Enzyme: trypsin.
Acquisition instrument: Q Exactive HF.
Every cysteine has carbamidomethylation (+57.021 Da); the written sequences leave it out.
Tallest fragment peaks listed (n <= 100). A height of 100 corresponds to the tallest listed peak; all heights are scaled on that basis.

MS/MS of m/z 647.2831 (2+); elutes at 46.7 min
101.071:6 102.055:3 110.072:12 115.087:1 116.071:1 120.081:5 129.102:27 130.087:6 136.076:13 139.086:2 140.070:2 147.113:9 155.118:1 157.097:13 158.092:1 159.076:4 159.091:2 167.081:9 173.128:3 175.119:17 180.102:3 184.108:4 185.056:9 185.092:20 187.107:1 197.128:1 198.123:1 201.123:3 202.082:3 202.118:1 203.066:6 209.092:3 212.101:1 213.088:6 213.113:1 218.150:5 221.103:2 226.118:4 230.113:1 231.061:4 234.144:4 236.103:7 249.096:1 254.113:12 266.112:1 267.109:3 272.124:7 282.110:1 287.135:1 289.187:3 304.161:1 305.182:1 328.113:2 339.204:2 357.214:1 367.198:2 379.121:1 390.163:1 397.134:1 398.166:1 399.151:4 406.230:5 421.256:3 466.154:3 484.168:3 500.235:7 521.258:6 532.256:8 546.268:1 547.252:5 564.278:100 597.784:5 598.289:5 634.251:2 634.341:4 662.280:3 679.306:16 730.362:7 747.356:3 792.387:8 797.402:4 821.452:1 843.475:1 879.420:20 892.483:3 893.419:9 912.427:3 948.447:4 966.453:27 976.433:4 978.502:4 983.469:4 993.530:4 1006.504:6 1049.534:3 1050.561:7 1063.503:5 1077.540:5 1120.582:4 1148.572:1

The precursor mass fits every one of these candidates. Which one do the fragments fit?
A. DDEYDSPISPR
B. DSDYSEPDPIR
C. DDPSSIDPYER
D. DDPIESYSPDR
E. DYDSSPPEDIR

Answer: C

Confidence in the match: very high, 99%
Matched peaks: y1 175.119, y2 304.161, y4 564.278, y5 679.306, y6 792.387, y7 879.420, y8 966.453, y9 1063.503, y9 2+ 532.256, b2 231.061, b3 328.113, y1-NH3 158.092, y2-NH3 287.135, y4-H2O 546.268, y4-NH3 547.252, y5-NH3 662.280, y8-H2O 948.447, b4-H2O 397.134, b5-H2O 484.168, a2 203.066, internal PS-CO 157.097, internal PS-H2O 167.081, internal SI-CO 173.128, internal PS 185.092, internal SI 201.123, internal DP 213.088, internal PSS-H2O 254.113, internal PSS 272.124, internal PYE 390.163, internal PSSID 500.235, immonium E 102.055, immonium Y 136.076
Probably co-isolated: MRLEAEYLAAK [z=2] - y1 147.113, y2 218.150, y3 289.187, b7 893.419, b8 1006.504, b9 1077.540, b10 1148.572